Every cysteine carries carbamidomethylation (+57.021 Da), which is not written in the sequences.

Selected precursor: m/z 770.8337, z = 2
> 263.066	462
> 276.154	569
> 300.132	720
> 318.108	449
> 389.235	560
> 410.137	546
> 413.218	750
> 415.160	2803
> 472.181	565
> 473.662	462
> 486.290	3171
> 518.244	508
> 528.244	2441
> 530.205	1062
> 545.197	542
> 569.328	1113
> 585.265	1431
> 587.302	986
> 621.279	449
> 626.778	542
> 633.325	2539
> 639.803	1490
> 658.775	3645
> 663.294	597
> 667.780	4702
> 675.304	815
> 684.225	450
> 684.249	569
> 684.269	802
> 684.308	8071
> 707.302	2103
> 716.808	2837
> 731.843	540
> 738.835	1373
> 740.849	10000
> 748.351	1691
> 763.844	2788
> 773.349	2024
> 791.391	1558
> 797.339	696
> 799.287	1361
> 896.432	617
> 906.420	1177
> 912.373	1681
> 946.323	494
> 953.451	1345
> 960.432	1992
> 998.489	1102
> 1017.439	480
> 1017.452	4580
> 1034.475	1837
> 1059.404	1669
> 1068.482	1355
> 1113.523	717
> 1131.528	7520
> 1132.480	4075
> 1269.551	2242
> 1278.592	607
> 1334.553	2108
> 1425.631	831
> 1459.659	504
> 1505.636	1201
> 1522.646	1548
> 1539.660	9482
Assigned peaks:
587.302 → y5
791.391 → y7 +GF
906.420 → y8 +D
1034.475 → y9 +Q
1131.528 → y10 +P
1278.592 → y11 +F
639.803 → y11++
1425.631 → y12 +M[Oxidation]
263.066 → b2 +DM[Oxidation]
410.137 → b3 +F
1017.452 → y9-NH3
1113.523 → y10-H2O
738.835 → parent-CH4SO++
Proposed peptide: DM[Oxidation]FPQDGFGHAFR
Certainty: secure
Next best: nothing close
Theoretical neutral mass: 1539.6565 Da
Mass error: -2.4 ppm
Explained intensity: 20%
Bond coverage: 7 of 12
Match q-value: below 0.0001

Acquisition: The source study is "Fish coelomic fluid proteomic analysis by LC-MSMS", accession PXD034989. The digesting enzyme was trypsin. The spectra were recorded on timsTOF Pro.